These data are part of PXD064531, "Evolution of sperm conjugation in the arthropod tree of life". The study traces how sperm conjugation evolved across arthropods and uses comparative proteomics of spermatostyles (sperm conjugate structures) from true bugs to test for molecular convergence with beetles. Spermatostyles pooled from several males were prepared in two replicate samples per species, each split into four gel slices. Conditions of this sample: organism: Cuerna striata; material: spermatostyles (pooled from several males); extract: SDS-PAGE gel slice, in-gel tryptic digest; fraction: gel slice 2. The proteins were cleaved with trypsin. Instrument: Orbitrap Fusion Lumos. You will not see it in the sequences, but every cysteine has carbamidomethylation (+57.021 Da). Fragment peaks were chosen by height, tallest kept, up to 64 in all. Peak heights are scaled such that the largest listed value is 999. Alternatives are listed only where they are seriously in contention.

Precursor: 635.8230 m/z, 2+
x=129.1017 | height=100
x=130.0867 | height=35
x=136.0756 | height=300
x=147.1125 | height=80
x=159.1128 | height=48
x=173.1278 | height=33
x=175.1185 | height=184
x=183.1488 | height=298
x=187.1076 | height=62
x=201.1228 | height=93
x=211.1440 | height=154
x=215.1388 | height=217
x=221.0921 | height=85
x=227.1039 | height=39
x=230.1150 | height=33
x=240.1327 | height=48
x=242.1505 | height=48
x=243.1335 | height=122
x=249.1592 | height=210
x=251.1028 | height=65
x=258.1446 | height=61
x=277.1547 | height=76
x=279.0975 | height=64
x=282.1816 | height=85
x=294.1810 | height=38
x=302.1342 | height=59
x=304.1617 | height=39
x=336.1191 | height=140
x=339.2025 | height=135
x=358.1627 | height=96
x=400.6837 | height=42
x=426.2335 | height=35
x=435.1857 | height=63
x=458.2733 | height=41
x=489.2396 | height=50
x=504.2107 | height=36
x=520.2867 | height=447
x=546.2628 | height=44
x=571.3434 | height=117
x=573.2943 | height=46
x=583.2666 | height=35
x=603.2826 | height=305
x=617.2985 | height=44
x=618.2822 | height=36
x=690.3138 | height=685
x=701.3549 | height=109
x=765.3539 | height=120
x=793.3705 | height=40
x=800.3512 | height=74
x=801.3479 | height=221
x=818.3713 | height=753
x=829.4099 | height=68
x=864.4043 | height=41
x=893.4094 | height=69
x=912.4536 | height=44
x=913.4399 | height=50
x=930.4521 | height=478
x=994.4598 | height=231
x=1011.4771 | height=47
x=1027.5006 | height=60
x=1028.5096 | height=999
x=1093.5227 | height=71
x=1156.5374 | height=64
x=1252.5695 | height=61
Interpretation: LEPLQSGGGQER
P(correct): 0.99
Mods: none
Share of listed intensity explained: 51%
Cleavages seen: 8 of 11
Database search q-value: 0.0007
Measured neutral mass: 1269.631 Da
Order taken from the database: L1-E2, P3-L4, G9-Q10
What each peak is: y1 (175.1185) | int PL-CO (183.1488) | int PL (211.1440) | a2 (215.1388) | int EP (227.1039) | int LQ (242.1505) | b2 (243.1335) | y2 (304.1617) | int PLQ (339.2025) | y8-H2O^2 (400.6837) | int PLQS (426.2335) | y4 (489.2396) | y5 (546.2628) | y6 (603.2826) | y7 (690.3138) | y8-NH3 (801.3479) | y8 (818.3713) | y9-H2O (913.4399) | y10-NH3 (1011.4771) | y10 (1028.5096)